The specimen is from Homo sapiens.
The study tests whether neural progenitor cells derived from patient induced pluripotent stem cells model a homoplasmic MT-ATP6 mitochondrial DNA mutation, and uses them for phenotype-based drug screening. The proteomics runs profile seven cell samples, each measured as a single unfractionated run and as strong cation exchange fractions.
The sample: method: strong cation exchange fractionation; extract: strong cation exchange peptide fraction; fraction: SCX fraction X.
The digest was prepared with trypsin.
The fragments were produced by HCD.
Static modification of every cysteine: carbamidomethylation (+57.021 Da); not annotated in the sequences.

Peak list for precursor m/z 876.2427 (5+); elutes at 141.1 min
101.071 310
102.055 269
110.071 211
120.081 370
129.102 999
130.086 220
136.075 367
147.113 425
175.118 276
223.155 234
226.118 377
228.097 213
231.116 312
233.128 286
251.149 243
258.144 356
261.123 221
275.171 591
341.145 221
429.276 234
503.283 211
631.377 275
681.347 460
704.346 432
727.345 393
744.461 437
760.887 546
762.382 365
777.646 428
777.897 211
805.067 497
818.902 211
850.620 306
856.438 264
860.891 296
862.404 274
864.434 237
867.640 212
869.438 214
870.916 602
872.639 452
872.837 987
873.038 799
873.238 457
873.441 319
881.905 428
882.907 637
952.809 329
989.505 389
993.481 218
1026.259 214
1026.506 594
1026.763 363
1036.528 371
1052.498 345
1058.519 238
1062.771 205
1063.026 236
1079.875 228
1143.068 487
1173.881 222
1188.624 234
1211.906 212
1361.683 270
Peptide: KGEKEQQEAIEHIDEVQNEIDRLNEQASEEILKVEQK isolated at M+1 - 85%
Modified residues: none; Calculated mass: 4375.1779 Da; Explained intensity: 38%; Bonds covered: 8 of 36; Protein match: Protein SET (SET, Q01105); Position in protein: 36-72; Organism: Homo sapiens; Neutral mass: 4376.177 Da (M+1 peak)
Annotation: y1-H2O = 129.102, precursor-NH3^5 iso1 = 872.837, precursor-NH3^5 iso2 = 873.038, y2 = 275.171, b13++ = 760.887, precursor-NH3^5 iso3 = 873.238, precursor-NH3^5 = 872.639, y6 = 744.461, b12++ = 704.346, y1 = 147.113, y2-NH3 = 258.144, y24+++ = 952.809, immonium Q = 101.071, y5 = 631.377, immonium E = 102.055, y7++ = 429.276, b30+++ = 1173.881, y1-NH3 = 130.086, y4 = 503.283, immonium H = 110.071